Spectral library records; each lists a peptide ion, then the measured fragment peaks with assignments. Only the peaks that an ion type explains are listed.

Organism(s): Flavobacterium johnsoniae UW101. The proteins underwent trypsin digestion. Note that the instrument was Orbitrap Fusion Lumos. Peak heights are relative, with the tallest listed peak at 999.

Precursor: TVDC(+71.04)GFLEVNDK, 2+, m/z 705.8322
add_peak(129.102, 83) (y1-H2O)
add_peak(130.086, 33) (y1-NH3)
add_peak(147.113, 107) (y1)
add_peak(173.128, 999) (a2)
add_peak(201.124, 236) (b2)
add_peak(232.075, 19) (int C(+71.04)G)
add_peak(243.134, 26) (int LE)
add_peak(262.086, 120) (int DC(+71.04)-CO)
add_peak(262.140, 73) (y2)
add_peak(290.081, 64) (int DC(+71.04))
add_peak(298.140, 25) (b3-H2O)
add_peak(316.151, 106) (b3)
add_peak(318.181, 22) (int GFL)
add_peak(347.102, 73) (int DC(+71.04)G)
add_peak(359.158, 48) (y3-NH3)
add_peak(376.183, 186) (y3)
add_peak(379.144, 62) (int C(+71.04)GF)
add_peak(389.147, 18) (int VDC(+71.04))
add_peak(390.203, 18) (int FLE)
add_peak(447.226, 25) (int GFLE)
add_peak(475.252, 210) (y4)
add_peak(494.172, 49) (int DC(+71.04)GF)
add_peak(586.284, 48) (y5-H2O)
add_peak(604.294, 196) (y5)
add_peak(717.378, 222) (y6)
add_peak(807.370, 21) (b7)
add_peak(864.448, 98) (y7)
add_peak(904.443, 24) (y8-NH3)
add_peak(921.468, 365) (y8)
add_peak(1095.513, 151) (y9)
add_peak(1192.530, 35) (y10-H2O)
add_peak(1193.519, 44) (y10-NH3)
add_peak(1210.539, 422) (y10)
Match probability: 0.90

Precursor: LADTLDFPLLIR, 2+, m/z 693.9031
add_peak(157.133, 295) (a2)
add_peak(175.119, 161) (y1)
add_peak(185.128, 326) (b2)
add_peak(217.082, 137) (int DT)
add_peak(288.118, 104) (int ADT)
add_peak(288.203, 77) (y2)
add_peak(300.156, 164) (b3)
add_peak(383.193, 96) (b4-H2O)
add_peak(401.204, 221) (b4)
add_peak(611.425, 676) (y5)
add_peak(758.493, 855) (y6)
add_peak(873.520, 999) (y7)
add_peak(986.603, 392) (y8)
add_peak(1087.650, 263) (y9)
add_peak(1202.680, 376) (y10)
add_peak(1273.715, 126) (y11)
Match probability: 0.99